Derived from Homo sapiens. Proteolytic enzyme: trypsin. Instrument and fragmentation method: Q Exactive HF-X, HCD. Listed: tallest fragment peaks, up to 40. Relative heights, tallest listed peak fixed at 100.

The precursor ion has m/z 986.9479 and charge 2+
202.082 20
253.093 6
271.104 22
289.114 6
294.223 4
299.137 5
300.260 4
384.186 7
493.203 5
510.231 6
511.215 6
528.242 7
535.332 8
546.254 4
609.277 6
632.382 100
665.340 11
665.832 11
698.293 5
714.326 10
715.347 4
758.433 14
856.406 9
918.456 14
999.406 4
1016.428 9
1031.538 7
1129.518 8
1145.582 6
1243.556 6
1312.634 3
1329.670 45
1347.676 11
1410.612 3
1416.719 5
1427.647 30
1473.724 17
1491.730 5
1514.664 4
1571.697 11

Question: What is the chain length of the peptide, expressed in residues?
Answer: Peptide length = 19 residues.

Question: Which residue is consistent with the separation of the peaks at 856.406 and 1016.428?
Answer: Observed 160.022, residue mass 160.031, matched to cysteine (C) with carbamidomethylation.

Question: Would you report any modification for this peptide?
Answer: Modified: yes (carbamidomethylation on C11, phosphorylation on S13 and a heavy SILAC label on R19).

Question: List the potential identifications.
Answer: NSSLGSPSNLC[Carbamidomethyl]GS[Phospho]PPGSIR[Label:13C(6)]
Confidence: 0.99

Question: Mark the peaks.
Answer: 202.082 -> b2 | 271.104 -> b3-H2O | 289.114 -> b3 | 294.223 -> y2 | 299.137 -> int(PSN) | 384.186 -> b4-H2O | 528.242 -> b6-H2O | 535.332 -> y5 | 546.254 -> b6 | 632.382 -> y6 | 665.340 -> y13-H3PO4 2+ | 714.326 -> y13 2+ | 758.433 -> y8-H3PO4 | 856.406 -> y8 | 918.456 -> y9-H3PO4 | 999.406 -> y9-NH3 | 1016.428 -> y9 | 1031.538 -> y10-H3PO4 | 1129.518 -> y10 | 1145.582 -> y11-H3PO4 | 1243.556 -> y11 | 1329.670 -> y13-H3PO4 | 1410.612 -> y13-NH3 | 1427.647 -> y13 | 1473.724 -> y15-H3PO4 | 1514.664 -> y14 | 1571.697 -> y15